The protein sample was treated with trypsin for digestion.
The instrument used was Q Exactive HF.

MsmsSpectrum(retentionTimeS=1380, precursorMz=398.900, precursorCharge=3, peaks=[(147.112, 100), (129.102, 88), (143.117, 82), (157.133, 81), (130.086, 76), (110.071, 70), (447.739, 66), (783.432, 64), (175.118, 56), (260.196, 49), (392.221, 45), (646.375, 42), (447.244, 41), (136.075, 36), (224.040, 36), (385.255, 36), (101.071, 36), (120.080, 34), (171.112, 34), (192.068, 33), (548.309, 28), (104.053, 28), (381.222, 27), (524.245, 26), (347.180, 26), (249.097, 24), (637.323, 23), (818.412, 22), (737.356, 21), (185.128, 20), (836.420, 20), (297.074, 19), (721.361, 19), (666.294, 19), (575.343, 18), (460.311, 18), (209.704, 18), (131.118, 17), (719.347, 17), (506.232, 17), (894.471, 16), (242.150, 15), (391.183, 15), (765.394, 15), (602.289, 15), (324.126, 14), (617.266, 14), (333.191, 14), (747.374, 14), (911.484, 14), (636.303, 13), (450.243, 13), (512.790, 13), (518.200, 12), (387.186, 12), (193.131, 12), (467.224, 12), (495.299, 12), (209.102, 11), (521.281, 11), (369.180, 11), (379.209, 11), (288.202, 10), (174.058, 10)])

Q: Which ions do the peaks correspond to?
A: 101.071 = imm Q; 110.071 = imm H; 129.102 = y1-H2O; 130.086 = y1-NH3; 143.117 = a2; 147.112 = y1; 157.133 = int AI-CO; 171.112 = b2; 185.128 = int AI; 209.102 = int HA; 242.150 = int IQ; 260.196 = y2; 379.209 = int IQH; 387.186 = int ADTV; 392.221 = y7(2+); 447.244 = y8-H2O(2+); 447.739 = y8-NH3(2+); 450.243 = int AIQH; 460.311 = y4; 512.790 = y9(2+); 548.309 = y10(2+); 575.343 = y5; 646.375 = y6; 783.432 = y7; 818.412 = b8-H2O; 836.420 = b8; 894.471 = y8-NH3; 911.484 = y8

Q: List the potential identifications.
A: VAIQHADTVIK (near certain, 99%)

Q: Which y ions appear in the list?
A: y1, y2, y4, y5, y6, y7, y8, y9 and y10.

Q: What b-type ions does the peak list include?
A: b2 and b8.

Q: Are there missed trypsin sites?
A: No missed sites.

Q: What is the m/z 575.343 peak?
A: m/z 575.343 is y5: the last 5 residues (DTVIK), charge 1+.